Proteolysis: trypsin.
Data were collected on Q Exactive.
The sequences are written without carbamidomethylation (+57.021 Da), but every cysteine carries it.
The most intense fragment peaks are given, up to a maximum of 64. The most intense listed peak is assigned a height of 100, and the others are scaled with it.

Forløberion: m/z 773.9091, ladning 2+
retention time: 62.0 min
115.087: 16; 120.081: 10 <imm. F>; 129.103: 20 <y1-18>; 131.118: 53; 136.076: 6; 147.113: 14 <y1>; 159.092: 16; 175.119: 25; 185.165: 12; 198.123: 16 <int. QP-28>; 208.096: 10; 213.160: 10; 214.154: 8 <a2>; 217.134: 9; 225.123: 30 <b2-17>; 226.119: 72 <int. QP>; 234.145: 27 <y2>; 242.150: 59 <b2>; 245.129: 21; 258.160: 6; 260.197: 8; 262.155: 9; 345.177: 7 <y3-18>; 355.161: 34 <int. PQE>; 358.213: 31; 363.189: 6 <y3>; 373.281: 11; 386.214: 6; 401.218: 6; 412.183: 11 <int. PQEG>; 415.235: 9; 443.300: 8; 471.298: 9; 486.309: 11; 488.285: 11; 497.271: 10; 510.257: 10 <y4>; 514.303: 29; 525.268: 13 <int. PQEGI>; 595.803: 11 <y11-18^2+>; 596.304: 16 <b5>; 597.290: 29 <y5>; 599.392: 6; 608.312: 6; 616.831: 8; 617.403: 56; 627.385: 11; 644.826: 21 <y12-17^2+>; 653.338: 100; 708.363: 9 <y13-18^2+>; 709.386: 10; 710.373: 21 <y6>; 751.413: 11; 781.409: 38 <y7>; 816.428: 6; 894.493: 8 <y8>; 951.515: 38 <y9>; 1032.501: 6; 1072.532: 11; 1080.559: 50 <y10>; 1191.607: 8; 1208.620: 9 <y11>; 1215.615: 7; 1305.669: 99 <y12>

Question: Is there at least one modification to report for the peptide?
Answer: Nope.

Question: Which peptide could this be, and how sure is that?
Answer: IQPQEGIALSFESK [almost certain]

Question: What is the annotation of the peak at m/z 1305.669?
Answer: For m/z 1305.669, the assignment is y12: the last 12 residues (PQEGIALSFESK), charge 1+.

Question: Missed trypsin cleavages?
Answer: Zero.

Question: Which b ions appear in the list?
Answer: b2 and b5.

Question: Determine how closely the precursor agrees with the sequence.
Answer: Compared with the calculated m/z (773.9092), the error amounts to -0.1 ppm.